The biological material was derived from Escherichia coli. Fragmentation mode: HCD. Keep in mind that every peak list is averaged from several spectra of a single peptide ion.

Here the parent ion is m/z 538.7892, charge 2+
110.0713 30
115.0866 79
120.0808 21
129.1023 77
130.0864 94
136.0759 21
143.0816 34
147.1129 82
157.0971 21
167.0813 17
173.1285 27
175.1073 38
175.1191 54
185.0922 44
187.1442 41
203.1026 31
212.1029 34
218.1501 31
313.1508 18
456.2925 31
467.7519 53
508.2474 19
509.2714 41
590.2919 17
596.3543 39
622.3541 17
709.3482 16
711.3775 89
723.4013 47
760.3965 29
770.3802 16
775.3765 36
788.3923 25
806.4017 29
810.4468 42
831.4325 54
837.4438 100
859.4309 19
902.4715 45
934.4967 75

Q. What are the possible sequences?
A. {"AAPNTIPTAAK with a sodium ion in place of a proton (+21.982 Da) (unlocalised)": "99%"}

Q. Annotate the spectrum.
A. 509.2714 = y5, 622.3541 = y6, 723.4013 = y7, 934.4967 = y9, 467.7519 = y9^2, 143.0816 = b2, 837.4438 = b9, 115.0866 = a2, 313.1508 = internal-PNT

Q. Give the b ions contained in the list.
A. b2 and b9.

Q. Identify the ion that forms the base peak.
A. Ion: b9. m/z: 837.4438. Corresponds to the first 9 residues (AAPNTIPTA), charge 1+.

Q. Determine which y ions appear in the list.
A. y5, y6, y7 and y9.